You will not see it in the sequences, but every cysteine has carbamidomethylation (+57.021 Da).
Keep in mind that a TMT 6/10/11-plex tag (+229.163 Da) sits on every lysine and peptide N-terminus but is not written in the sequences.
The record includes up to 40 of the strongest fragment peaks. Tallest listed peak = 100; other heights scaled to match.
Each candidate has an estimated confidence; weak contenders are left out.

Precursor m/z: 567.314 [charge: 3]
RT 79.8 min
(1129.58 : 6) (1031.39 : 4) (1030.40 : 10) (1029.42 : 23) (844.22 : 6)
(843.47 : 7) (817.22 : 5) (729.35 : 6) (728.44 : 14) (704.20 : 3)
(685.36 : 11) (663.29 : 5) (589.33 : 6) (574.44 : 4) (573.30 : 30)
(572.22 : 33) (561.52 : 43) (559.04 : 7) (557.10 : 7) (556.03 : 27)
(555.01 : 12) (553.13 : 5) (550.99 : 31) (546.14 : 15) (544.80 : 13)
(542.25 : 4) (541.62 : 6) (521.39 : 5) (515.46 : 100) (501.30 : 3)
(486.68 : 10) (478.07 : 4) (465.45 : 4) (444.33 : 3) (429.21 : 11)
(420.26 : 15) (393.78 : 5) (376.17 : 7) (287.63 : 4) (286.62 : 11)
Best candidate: NVLETADGVPVNSR (high, 90%)
Formula: C69[13C]4H123N20[15N]O25 | Theoretical neutral mass: 1698.9104 Da | Intensity explained: 60% | Backbone bonds with an ion: 6 of 13 | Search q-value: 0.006 | From protein: Disco-interacting protein 2 homolog A (Dip2a, Q8BWT5) | Position in protein: 207-220 | Species: Mus musculus | Neutral mass: 1698.920 Da
Annotated peaks:
(1129.58 : 6) [unknown] (1031.39 : 4) [unknown] (1030.40 : 10) [b8+ iso1] (1029.42 : 23) [b8+] (844.22 : 6) [unknown]
(843.47 : 7) [y8+] (817.22 : 5) [unknown] (729.35 : 6) [y7+ iso1] (728.44 : 14) [y7+] (704.20 : 3) [unknown]
(685.36 : 11) [b4+] (663.29 : 5) [unknown] (589.33 : 6) [unknown] (574.44 : 4) [unknown] (573.30 : 30) [unknown]
(572.22 : 33) [y5+] (561.52 : 43) [prec-H2O+++] (559.04 : 7) [unknown] (557.10 : 7) [unknown] (556.03 : 27) [b9-H2O++ or b3+]
(555.01 : 12) [unknown] (553.13 : 5) [unknown] (550.99 : 31) [unknown] (546.14 : 15) [unknown] (544.80 : 13) [unknown]
(542.25 : 4) [unknown] (541.62 : 6) [unknown] (521.39 : 5) [unknown] (515.46 : 100) [b8++] (501.30 : 3) [unknown]
(486.68 : 10) [b7++] (478.07 : 4) [unknown] (465.45 : 4) [unknown] (444.33 : 3) [unknown] (429.21 : 11) [b6++]
(420.26 : 15) [unknown] (393.78 : 5) [unknown] (376.17 : 7) [y3+] (287.63 : 4) [unknown] (286.62 : 11) [y5++]

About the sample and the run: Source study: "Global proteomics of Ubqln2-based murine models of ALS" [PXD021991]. The study covers Homo sapiens and Mus musculus. Experimental condition: material: hippocampus; tmt channels: Ubqln2 knockout and wild type littermates mixed; method: TMT10-plex SPS-MS3, Orbitrap Fusion; fraction: 12. Digestion of the proteins employed trypsin. Fragmentation by CID. The fragment scans are low resolution (about ±0.5 m/z).